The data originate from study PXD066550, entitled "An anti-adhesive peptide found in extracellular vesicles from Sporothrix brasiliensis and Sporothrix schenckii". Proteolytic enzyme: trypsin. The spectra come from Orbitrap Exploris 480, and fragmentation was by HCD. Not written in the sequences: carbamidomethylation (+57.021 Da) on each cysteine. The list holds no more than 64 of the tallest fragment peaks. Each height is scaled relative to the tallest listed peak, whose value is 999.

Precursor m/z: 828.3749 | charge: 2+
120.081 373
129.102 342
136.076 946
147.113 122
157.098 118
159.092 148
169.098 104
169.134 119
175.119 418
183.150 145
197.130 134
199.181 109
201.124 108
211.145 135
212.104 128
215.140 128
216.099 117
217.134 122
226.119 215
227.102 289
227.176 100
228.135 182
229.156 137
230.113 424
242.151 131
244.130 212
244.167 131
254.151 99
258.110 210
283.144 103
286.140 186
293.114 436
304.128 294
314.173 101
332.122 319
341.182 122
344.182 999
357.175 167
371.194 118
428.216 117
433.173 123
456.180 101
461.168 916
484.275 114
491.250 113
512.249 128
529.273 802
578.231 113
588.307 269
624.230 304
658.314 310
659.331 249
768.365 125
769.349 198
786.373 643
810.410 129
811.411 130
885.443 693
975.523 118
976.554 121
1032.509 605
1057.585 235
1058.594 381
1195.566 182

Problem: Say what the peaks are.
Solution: y1 +R 175.12, y4 +PQE 529.27, y5 +E 658.31, y6 +Q 786.37, y7 +V 885.44, y8 +F 1032.51, y9 +Y 1195.57, b3 +[-17.0265]-QGY 332.12, b4 +E 461.17, b5 +Y 624.23, y4-NH3 512.25, y6-H2O 768.37, y6-NH3 769.35, a3 304.13, a4 433.17, PQ internal 226.12, EP internal 227.10, VQ internal 228.14, QE-CO internal 230.11, QE internal 258.11, YE internal 293.11, VQE internal 357.18, immonium F 120.08, immonium Y 136.08

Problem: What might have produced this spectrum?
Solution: [-17.0265]-QGYEYFVQEPQER (prob. 0.99)

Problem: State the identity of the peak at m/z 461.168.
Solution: m/z 461.168 is due to b4, that is, the first 4 residues (QGYE), charge 1+.

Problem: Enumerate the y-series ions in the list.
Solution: y1, y4, y5, y6, y7, y8 and y9.

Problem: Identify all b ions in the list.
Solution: b3, b4 and b5.